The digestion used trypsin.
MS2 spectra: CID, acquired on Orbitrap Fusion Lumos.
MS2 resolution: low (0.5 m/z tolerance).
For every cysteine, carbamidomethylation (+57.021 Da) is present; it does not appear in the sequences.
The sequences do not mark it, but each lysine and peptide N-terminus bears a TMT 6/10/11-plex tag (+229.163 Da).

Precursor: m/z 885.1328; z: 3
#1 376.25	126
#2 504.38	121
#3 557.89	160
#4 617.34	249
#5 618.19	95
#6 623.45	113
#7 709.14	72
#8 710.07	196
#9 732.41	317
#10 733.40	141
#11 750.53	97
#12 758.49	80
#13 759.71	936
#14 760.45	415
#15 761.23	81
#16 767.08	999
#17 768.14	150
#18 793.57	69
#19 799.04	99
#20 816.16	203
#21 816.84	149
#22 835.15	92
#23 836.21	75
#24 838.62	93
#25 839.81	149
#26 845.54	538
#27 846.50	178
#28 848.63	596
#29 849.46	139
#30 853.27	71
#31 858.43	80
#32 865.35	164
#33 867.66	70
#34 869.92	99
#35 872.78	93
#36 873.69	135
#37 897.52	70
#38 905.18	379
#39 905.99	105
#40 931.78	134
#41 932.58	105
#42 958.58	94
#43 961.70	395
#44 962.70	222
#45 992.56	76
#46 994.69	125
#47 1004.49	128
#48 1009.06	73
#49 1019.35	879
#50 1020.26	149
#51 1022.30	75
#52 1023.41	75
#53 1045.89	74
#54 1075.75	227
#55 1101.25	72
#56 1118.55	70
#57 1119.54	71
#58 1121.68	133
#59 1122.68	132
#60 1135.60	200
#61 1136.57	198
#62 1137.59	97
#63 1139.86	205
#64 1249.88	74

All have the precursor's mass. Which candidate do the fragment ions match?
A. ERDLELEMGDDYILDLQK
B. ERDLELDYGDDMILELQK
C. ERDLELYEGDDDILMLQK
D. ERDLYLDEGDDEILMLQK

A, i.e. ERDLELEMGDDYILDLQK.

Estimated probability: 99%
Fragment assignments:
767.08,b11++
1019.35,b15++
848.63,b12++
845.54,y5
961.70,b14++
905.18,b13++
732.41,y4
617.34,y3
1075.75,b16++
846.50,y5 iso1
557.89,b7++
733.40,y4 iso1
1121.68,y7
376.25,y1
504.38,y2
623.45,b8++
618.19,y3 iso1
958.58,y6
835.15,y12++
709.14,b10++